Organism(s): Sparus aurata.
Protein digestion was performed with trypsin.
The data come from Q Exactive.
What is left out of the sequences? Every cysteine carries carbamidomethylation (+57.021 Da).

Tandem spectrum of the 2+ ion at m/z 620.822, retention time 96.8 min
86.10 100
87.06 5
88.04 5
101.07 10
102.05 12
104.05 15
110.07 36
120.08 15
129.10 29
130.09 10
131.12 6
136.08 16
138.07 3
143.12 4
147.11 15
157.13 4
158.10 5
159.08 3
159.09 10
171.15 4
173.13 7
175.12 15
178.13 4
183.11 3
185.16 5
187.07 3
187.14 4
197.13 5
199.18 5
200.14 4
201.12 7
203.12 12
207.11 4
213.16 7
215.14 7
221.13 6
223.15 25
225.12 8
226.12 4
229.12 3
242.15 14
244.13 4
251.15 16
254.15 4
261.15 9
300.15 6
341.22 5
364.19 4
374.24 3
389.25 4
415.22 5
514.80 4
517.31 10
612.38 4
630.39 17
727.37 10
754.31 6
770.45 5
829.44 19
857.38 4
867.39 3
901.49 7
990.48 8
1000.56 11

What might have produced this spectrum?
#1 HISWDDLLNK, secure

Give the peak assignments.
y1+ 147.11
y2+ 261.15
y3+ 374.24
y8+ 990.48
b2+ 251.15
b6+ 754.31
b7+ 867.39
y1-H2O+ 129.10
y1-NH3+ 130.09
y2-NH3+ 244.13
a2+ 223.15
internal LLN 341.22
immonium L/I 86.10
immonium N 87.06
immonium D 88.04
immonium H 110.07
immonium W 159.09

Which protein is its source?
Ribosomal protein S6 kinase beta-2 (RPS6KB2, A0A671V0C7), residues 332 to 341.

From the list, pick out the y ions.
y1, y2, y3 and y8.

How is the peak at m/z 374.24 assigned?
The peak at m/z 374.24 is y3+: the last 3 residues (LNK), charge 1+.

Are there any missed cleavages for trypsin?
No, none.